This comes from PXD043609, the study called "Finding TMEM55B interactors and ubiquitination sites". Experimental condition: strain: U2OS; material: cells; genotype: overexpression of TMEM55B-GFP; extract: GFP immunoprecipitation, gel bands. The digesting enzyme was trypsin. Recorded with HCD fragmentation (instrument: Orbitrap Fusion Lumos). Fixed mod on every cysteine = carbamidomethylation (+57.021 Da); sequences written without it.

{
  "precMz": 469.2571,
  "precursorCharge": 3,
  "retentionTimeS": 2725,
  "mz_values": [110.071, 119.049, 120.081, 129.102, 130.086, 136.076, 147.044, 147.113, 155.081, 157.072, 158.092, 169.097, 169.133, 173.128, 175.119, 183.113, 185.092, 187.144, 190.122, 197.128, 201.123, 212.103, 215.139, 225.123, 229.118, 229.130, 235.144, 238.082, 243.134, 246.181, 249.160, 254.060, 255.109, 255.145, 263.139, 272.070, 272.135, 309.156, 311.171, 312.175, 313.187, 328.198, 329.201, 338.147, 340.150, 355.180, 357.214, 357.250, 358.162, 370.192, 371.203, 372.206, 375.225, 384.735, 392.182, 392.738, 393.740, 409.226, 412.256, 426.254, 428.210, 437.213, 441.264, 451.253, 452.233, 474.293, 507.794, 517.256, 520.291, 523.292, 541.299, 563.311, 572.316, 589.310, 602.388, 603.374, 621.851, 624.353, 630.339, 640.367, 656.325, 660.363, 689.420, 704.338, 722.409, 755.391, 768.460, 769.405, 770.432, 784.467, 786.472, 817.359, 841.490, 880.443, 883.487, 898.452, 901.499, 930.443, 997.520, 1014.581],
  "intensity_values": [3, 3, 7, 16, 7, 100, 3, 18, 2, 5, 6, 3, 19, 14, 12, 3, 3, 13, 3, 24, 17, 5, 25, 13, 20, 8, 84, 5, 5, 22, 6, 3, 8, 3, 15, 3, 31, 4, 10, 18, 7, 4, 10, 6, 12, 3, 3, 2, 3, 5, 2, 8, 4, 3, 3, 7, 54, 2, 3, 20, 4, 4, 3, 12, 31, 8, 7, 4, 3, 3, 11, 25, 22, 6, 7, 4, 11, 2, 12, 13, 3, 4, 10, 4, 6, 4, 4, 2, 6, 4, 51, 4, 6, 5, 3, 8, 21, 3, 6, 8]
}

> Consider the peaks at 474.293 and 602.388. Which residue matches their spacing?
Subtraction gives 128.095, which matches the residue mass of lysine (K) (128.095).

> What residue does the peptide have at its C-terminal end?
Lysine, written K.

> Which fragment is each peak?
147.113 = y(1) +K; 246.181 = y(2) +V; 375.225 = y(3) +E; 474.293 = y(4) +V; 602.388 = y(5) +K; 689.420 = y(6) +S; 786.472 = y(7) +P; 393.740 = y(7)^2; 901.499 = y(8) +D; 451.253 = y(8)^2; 1014.581 = y(9) +L; 507.794 = y(9)^2; 572.316 = y(10)^2 +E; 621.851 = y(11)^2 +V; 263.139 = b(2) +YV; 392.182 = b(3) +E; 129.102 = y(1)-18; 130.086 = y(1)-17; 357.214 = y(3)-18; 768.460 = y(7)-18; 384.735 = y(7)-18^2; 883.487 = y(8)-18; 563.311 = y(10)-18^2; 235.144 = a(2); 185.092 = int. PS; 201.123 = int. VE-28; 215.139 = int. EL-28; 225.123 = int. EL-18; 229.118 = int. VE; 243.134 = int. EL; 313.187 = int. PSK; 340.150 = int. ELD-18; 358.162 = int. ELD; 412.256 = int. PSKV; 541.299 = int. PSKVE; 640.367 = int. PSKVEV; 136.076 = immonium Y

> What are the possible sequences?
YVELDPSKVEVK [0.99]

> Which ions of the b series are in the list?
b2 and b3.

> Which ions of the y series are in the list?
y1, y2, y3, y4, y5, y6, y7, y8, y9, y10 and y11.

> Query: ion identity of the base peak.
The peak at m/z 136.076 is assigned to immonium Y, which represents the immonium ion of tyrosine.

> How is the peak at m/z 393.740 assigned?
The peak at m/z 393.740 comes from y(7)^2, that is, the last 7 residues (PSKVEVK), charge 2+.